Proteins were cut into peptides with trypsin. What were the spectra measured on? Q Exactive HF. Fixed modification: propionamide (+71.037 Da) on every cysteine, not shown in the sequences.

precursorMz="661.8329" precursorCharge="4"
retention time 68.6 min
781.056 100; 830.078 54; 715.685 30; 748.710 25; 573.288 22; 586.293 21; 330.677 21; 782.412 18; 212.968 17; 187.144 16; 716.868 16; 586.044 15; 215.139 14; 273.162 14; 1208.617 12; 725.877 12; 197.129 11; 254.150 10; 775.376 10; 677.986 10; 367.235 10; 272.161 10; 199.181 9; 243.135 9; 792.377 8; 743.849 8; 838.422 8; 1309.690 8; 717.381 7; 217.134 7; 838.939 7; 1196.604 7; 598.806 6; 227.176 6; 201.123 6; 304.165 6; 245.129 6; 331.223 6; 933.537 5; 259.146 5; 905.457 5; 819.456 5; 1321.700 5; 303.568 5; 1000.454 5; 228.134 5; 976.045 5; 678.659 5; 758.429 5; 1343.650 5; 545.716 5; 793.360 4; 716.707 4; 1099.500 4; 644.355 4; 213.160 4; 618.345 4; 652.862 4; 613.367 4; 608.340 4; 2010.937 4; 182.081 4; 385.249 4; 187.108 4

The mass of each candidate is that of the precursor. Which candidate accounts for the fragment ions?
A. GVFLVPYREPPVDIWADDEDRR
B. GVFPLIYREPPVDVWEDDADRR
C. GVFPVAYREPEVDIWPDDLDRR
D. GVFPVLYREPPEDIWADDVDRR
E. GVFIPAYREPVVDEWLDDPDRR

D; GVFPVLYREPPEDIWADDVDRR.

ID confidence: 0.99
Ion assignments:
197.129  int(PV)
213.160  int(VL)
217.134  int(FP-CO)
245.129  int(FP)
273.162  y4++
304.165  b3
330.677  y5++
331.223  y2
573.288  y9++
586.044  y19++++
586.293  y19++++ 13C
613.367  b6
677.986  y16+++
715.685  y17+++
743.849  y12++
748.710  y18+++
758.429  b7-H2O
775.376  y6
781.056  y19+++
792.377  y13++
830.078  y20+++